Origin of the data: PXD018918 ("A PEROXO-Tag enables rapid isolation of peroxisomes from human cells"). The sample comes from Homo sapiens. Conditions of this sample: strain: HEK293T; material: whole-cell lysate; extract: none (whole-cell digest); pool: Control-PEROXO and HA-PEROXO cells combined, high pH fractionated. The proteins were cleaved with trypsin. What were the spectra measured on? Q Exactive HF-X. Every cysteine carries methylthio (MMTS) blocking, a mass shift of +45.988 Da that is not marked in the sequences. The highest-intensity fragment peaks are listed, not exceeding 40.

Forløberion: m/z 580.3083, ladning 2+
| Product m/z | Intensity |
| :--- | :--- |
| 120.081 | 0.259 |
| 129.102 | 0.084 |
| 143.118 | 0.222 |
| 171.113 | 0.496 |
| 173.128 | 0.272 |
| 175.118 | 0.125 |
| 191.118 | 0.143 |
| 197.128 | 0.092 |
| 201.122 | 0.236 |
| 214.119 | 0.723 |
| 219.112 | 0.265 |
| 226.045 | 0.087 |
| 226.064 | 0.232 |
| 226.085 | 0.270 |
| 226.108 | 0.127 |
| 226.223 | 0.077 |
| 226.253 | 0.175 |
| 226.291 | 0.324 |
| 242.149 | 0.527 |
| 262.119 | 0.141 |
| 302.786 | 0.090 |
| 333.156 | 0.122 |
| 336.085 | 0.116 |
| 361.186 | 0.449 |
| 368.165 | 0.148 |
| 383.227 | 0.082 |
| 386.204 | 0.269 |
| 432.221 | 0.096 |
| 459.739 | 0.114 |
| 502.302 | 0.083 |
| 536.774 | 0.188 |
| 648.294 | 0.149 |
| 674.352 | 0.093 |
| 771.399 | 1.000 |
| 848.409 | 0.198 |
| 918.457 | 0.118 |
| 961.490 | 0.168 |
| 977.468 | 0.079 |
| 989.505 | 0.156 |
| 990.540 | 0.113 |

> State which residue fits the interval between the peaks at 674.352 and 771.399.
The gap amounts to 97.047; the matching residue is proline (P) at residue mass 97.053.

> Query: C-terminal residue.
Arginine, R.

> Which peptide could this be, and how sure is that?
1) VAAFPGDVEVR	confident, 99%

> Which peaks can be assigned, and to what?
120.081 immonium F, 143.118 a2+, 171.113 b2+, 175.118 y1+, 242.149 b3+, 386.204 y7++, 459.739 y8++, 502.302 y4+, 674.352 y6+, 771.399 y7+, 918.457 y8+, 989.505 y9+

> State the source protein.
Xylulose kinase (XYLB, O75191), residues 399 to 409.

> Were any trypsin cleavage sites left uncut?
Zero missed sites.

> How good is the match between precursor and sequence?
That is an error of -1.1 ppm, since the calculated m/z is 580.3089.

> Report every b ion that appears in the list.
b2 and b3.